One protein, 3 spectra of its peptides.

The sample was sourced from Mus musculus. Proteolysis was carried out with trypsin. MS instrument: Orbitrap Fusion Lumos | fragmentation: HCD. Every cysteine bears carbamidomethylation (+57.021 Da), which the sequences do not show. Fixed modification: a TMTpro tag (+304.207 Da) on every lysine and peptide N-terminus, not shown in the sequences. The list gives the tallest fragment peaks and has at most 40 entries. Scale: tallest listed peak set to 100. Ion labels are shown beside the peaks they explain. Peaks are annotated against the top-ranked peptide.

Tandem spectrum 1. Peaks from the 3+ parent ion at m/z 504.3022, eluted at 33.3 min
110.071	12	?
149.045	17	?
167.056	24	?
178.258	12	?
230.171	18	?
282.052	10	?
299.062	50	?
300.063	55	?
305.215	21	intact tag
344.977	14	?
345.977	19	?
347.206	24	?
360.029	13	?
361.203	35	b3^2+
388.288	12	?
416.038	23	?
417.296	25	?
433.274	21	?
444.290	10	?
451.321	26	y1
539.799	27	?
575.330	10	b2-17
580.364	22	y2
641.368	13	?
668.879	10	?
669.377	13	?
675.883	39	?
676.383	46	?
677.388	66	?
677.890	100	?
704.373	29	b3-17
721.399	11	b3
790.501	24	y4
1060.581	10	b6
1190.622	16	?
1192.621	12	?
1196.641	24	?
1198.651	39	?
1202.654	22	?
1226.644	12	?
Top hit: RMEPLEK
Chance of being right: 0.95

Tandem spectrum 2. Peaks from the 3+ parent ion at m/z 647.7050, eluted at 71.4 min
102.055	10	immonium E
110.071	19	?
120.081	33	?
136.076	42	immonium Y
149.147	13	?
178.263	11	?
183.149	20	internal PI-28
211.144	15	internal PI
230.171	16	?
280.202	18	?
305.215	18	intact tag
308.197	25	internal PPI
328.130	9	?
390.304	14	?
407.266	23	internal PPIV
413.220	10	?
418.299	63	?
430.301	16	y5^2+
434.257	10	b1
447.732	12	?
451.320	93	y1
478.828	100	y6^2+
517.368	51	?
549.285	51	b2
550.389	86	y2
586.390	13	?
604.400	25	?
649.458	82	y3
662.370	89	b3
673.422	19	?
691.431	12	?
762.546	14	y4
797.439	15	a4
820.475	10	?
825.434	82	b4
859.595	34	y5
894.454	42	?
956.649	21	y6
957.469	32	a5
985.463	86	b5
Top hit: EDLYCPPIVVK
Chance of being right: 0.99

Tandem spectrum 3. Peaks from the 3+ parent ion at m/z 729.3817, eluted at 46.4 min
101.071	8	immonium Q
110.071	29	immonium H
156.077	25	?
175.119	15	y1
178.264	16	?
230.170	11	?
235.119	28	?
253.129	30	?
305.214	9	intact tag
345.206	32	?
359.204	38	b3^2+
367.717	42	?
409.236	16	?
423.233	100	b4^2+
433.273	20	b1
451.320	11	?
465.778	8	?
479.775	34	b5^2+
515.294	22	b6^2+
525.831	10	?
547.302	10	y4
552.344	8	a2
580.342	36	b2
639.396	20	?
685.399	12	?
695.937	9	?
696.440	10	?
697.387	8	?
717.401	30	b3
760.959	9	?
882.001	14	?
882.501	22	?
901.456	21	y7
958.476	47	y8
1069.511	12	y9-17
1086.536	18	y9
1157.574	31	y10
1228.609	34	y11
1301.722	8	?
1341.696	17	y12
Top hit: QFHQLAAQGPQECLVR
Chance of being right: 0.90

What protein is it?
Dysferlin (Dysf, Q9ESD7).